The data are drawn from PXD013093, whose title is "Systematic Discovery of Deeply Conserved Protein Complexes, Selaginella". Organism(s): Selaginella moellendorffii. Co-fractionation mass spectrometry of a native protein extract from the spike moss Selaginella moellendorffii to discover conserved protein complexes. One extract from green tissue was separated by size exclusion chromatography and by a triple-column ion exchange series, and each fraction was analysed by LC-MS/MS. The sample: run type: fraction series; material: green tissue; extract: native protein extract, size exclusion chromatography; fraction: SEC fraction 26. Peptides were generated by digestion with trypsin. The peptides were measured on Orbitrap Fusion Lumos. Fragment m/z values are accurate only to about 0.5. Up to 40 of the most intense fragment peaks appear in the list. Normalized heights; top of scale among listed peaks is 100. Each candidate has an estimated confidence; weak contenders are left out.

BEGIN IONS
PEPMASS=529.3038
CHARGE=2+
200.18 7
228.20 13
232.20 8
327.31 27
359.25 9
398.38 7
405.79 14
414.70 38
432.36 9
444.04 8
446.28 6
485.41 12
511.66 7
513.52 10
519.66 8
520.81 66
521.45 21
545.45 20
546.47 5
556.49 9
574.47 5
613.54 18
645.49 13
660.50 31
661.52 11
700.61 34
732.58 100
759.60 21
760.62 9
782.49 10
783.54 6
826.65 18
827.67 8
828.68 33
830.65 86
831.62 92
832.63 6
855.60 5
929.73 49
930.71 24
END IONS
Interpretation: KVAVDIAEGR 99%
PTMs: none; Elemental formula: C45H80N14O15; Calculated monoisotopic mass: 1056.5928 Da; Precursor error: +0.3 ppm; Intensity explained: 38%; Bonds covered: 7 of 9; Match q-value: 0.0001; Order taken from the database: A7-E8, G9-R10
Fragment annotation: 232.20 = y2 | 432.36 = y4 | 545.45 = y5 | 660.50 = y6 | 759.60 = y7 | 830.65 = y8 | 929.73 = y9 | 228.20 = b2 | 398.38 = b4 | 513.52 = b5 | 826.65 = b8 | 855.60 = a9 | 546.47 = y5 isotope | 661.52 = y6 isotope | 760.62 = y7 isotope | 827.67 = b8 isotope | 930.71 = y9 isotope